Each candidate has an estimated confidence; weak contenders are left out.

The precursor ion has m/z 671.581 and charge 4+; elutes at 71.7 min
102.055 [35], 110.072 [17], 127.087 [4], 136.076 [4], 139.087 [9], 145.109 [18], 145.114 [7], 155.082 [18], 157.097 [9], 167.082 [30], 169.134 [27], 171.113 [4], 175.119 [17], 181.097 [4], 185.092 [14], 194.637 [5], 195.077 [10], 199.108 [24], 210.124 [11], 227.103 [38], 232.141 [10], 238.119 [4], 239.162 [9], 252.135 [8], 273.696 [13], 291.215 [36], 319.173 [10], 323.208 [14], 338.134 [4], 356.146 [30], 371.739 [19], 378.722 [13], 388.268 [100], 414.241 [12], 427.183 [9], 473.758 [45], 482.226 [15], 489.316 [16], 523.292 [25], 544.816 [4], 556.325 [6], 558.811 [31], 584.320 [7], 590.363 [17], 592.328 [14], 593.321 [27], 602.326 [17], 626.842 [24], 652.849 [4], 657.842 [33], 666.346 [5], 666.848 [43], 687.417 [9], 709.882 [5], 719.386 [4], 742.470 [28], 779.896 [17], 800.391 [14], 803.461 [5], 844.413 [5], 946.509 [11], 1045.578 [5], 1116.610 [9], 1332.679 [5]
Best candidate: [+144.1021]-SSPK[+144.1021]EEVASEPEEAAS[+79.9663]PTTPK[+144.1021] - confident
Mods: an iTRAQ 4-plex tag on the N-terminus, an iTRAQ 4-plex tag on K4, phosphorylation on S16 and an iTRAQ 4-plex tag on K21 | Calculated monoisotopic mass: 2682.3003 Da | Explained intensity: 69% | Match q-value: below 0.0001 | From protein: Nucleolar protein 56 (Nop56, Q9D6Z1) | Protein positions: 528-548 | Residues the ladder does not order: P3-E6, P11-E12, A14-S16
Fragment assignments: {"102.055": "Imm-E", "145.109": "intact tag", "157.097": "int. SP-CO", "167.082": "int. SP-H2O", "171.113": "int. VA", "181.097": "int. PT-H2O", "185.092": "int. SP", "194.637": "y2++", "199.108": "int. PT", "227.103": "int. EP", "232.141": "b1+", "291.215": "y1+", "319.173": "b2+", "338.134": "int. EPE-H2O", "356.146": "int. EPE", "378.722": "y6-H3PO4++", "388.268": "y2+", "414.241": "y7-H3PO4++", "427.183": "int. PEEA", "473.758": "b6++", "489.316": "y3+", "523.292": "b7++", "558.811": "b8++", "590.363": "y4+", "593.321": "b9-H2O++", "602.326": "b9++", "657.842": "b10-H2O++", "666.848": "b10++", "687.417": "y5+", "779.896": "b12++", "844.413": "b13++", "946.509": "b6+", "1045.578": "b7+", "1116.610": "b8+", "1332.679": "b10+"}

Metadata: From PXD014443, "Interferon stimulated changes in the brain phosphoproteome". Organism: Mus musculus. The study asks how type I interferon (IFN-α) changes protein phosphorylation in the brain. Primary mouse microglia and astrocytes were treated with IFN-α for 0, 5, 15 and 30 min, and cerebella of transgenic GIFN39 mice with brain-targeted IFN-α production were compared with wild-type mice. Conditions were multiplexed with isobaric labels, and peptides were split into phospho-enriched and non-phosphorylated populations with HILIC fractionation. Conditions of this sample: material: primary astrocytes; extract: singly phosphorylated peptides; fraction: 2. enzyme=trypsin. Acquisition instrument: Q Exactive.